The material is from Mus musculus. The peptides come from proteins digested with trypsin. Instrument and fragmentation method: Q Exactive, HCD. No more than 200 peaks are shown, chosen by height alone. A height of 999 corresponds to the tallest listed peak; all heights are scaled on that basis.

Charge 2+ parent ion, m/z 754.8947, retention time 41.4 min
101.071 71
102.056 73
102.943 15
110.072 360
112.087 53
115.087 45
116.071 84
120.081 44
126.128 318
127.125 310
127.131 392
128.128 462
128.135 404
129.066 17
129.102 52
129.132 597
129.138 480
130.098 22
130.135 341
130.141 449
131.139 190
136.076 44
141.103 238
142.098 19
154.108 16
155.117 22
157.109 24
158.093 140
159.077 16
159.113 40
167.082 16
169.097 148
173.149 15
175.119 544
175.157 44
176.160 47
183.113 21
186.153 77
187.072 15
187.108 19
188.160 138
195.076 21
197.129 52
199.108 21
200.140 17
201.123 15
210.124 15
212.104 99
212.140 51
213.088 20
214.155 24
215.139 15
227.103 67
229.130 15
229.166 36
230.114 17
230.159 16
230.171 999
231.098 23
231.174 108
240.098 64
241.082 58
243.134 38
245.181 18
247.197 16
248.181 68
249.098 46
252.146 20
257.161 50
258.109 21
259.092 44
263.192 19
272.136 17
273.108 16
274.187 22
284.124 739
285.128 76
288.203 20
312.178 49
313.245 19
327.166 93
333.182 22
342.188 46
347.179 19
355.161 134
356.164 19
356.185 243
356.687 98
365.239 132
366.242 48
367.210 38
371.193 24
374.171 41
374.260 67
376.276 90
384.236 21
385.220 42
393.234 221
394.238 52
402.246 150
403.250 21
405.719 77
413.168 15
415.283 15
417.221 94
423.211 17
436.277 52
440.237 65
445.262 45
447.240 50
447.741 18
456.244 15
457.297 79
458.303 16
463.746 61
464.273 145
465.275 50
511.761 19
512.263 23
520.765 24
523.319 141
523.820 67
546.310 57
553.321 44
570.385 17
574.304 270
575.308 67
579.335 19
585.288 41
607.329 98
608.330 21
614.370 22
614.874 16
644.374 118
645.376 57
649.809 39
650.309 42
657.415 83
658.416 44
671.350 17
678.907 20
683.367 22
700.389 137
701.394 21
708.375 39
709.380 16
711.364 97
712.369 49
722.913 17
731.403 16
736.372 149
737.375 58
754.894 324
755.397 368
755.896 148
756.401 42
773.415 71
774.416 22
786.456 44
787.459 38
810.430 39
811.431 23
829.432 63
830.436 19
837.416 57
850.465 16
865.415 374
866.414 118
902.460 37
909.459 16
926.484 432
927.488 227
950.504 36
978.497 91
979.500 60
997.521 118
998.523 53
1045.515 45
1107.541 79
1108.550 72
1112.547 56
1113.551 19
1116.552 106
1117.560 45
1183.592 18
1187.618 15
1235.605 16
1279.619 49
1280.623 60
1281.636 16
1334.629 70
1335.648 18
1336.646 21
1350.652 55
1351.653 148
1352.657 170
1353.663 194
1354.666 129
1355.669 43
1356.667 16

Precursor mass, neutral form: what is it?
From (m/z − 1.00728) × 2 we get 1507.775 Da.

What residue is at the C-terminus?
Arginine (R)

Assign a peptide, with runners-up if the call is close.
1. (+229.16)-YAE(+14.02)EELEQVR (confidence 90%)

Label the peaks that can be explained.
intact tag (230.171) | reporter ion (129.132) | y1 (175.119) | reporter ion (129.138) | reporter ion (128.128) | reporter ion (130.141) | reporter ion (128.135) | reporter ion (127.131) | b5 (865.415) | precursor^2+ isotope (755.397) | reporter ion (130.135) | precursor^2+ (754.894) | reporter ion (126.128) | reporter ion (127.125) | b1 (393.234) | reporter ion (131.139) | y3 (402.246) | b4 (736.372) | precursor^2+ 2nd isotope (755.896) | b2 (464.273) | y1-NH3 (158.093) | a1 (365.239) | b5 isotope (866.414) | y5 (644.374) | intact tag isotope (231.174) | y9 (1116.552) | b3 (607.329) | b6 (978.497) | b7 (1107.541) | imm. E (102.056) | b7 isotope (1108.550) | imm. Q (101.071) | y6 (773.415) | b6 isotope (979.500) | b4 isotope (737.375) | y5 isotope (645.376) | a5 (837.416) | imm. R-NH3 (112.087) | a2 (436.277) | b1 isotope (394.238) | b2 isotope (465.275) | y2-NH3 (257.161) | a1 isotope (366.242) | y8 (1045.515) | y9 isotope (1117.560) | imm. Y (136.076) | precursor^2+ 3rd isotope (756.401) | y3-NH3 (385.220) | a4 (708.375) | y7 (902.460) | a6 (950.504) | y1-H2O (157.109) | int LEQ (371.193) | y6 isotope (774.416) | y2 (274.187) | y3-H2O (384.236) | b3 isotope (608.330) | y3 isotope (403.250) | a3 (579.335) | a4 isotope (709.380) | b8 (1235.605)

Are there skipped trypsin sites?
No missed sites.

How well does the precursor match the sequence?
Taking 754.8933 as the calculated m/z, the error equals +1.8 ppm.

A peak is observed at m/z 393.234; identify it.
The ion observed at m/z 393.234 is b1. It represents the first residue (Y), charge 1+.